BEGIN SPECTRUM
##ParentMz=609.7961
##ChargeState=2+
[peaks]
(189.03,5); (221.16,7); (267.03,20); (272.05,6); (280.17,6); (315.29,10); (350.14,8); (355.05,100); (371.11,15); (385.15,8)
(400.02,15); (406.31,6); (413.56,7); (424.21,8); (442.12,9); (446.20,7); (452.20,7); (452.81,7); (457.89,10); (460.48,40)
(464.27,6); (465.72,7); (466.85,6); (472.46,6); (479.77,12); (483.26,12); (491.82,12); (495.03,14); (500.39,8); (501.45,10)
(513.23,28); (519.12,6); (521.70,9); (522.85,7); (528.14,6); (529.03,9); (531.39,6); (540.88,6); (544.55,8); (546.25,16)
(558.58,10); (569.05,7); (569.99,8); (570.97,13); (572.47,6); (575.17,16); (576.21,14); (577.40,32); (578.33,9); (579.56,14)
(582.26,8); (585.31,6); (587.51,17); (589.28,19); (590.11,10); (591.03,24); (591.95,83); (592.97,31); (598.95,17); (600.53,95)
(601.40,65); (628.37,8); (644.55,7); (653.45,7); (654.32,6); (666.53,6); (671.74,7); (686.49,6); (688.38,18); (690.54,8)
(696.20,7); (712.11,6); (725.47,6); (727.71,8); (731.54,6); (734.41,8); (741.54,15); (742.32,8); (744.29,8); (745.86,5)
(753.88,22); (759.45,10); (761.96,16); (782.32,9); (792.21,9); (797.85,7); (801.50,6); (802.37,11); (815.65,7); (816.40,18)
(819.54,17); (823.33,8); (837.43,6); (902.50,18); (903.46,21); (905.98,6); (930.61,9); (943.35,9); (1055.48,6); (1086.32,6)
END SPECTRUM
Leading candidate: ESVSGAVEPSEK
Match probability: 99%
Mods: none; Elemental formula: C50H83N13O22; Mass error: +0.1 ppm; Explained intensity: 19%; Bonds covered: 6 of 11; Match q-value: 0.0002; Protein: Beta-glucosidase-like SFR2, chloroplastic (KP509_33G055200, A0A8T2QR11); Observed mass: 1217.578 Da; Residues the ladder does not order: E1-V3, E8-S10, E11-K12
Annotated peaks: {"189.03": "a2", "385.15": "b4-H2O", "442.12": "b5-H2O", "452.20": "y9²⁺", "513.23": "b6-H2O", "531.39": "b6", "589.28": "y5", "600.53": "precursor-H2O²⁺", "688.38": "y6", "759.45": "y7", "816.40": "y8", "903.46": "y9", "943.35": "b10"}

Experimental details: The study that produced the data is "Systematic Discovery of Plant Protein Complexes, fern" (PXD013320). Material from Ceratopteris richardii was analysed. Sample conditions: run type: fraction series; material: frond extract; extract: native extract, size exclusion chromatography. Peptides were produced with trypsin as the protease. The mass spectrometer used for acquisition was Orbitrap Fusion. The fragment scans are low resolution (about ±0.5 m/z).